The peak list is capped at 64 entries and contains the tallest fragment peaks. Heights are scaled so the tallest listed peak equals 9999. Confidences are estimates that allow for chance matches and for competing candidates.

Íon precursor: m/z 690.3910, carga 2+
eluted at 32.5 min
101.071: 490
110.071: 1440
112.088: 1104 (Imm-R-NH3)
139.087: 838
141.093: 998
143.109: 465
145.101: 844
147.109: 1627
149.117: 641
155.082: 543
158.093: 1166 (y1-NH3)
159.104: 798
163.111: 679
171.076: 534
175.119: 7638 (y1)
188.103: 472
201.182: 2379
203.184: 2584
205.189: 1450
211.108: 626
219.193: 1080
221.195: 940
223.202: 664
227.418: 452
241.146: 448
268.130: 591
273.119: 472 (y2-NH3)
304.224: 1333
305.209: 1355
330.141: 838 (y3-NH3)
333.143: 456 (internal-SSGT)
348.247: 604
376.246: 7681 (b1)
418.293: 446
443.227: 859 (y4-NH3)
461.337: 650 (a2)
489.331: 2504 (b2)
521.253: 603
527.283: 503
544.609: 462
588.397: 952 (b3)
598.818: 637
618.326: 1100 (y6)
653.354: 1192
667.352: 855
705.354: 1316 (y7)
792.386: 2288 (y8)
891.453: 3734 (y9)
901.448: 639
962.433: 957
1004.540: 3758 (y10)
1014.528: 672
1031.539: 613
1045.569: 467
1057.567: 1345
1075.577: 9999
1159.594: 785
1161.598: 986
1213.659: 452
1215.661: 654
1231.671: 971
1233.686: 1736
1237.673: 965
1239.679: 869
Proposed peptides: {"[iTRAQ8plex]-AIVSSGTLGDR": "99%"}
Chemical formula: C51[13C]7H102N17[15N]O20 | Calculated monoisotopic mass: 1378.7723 Da | Precursor error: -3.5 ppm | Matched intensity: 41% | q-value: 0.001 | Observed mass: 1378.767 Da

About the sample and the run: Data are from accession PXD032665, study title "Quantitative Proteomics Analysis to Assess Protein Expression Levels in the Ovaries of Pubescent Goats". Sample species: Capra hircus. Experimental condition: strain: Anhui white goat; material: ovary; itraq mix: prepubertal and pubertal ovaries. The proteins had been digested by trypsin. Acquired on Q Exactive HF.